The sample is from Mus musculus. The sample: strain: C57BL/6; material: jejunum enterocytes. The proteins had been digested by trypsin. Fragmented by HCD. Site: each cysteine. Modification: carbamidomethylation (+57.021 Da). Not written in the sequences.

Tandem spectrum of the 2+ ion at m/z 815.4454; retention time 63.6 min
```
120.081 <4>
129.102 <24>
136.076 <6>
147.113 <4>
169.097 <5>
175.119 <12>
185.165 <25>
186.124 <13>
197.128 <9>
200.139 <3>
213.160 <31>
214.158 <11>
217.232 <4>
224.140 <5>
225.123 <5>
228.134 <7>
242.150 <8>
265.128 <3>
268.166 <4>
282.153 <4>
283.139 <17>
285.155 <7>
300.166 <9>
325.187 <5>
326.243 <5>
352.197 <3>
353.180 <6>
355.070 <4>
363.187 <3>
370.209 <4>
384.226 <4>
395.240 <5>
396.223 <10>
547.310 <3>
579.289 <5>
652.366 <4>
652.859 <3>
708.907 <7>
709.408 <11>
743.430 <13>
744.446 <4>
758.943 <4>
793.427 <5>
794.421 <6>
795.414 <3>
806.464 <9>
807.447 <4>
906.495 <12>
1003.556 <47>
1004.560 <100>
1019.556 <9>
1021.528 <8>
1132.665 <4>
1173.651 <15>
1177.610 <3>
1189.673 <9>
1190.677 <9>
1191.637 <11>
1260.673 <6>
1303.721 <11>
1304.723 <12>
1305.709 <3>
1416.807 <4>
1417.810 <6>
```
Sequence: QLQSPAVYPVALSEK
Assignment confidence: almost certain
PTMs: none
Calculated mass: 1628.8774 Da
Error: -0.7 ppm
Share of listed intensity explained: 21%
Cleavages seen: 8 of 14
Organism: Mus musculus
Precursor neutral mass: 1628.876 Da
Residues whose order the peaks leave open: Q1-L2, P5-V7, P9-V10, A11-L12, S13-E14
Matched peaks:
147.113	y1
363.187	y3
547.310	y5
743.430	y7
906.495	y8
1173.651	y11
1260.673	y12
242.150	b2
370.209	b3
129.102	y1-H2O
224.140	b2-H2O
225.123	b2-NH3
352.197	b3-H2O
353.180	b3-NH3
214.158	a2
136.076	imm. Y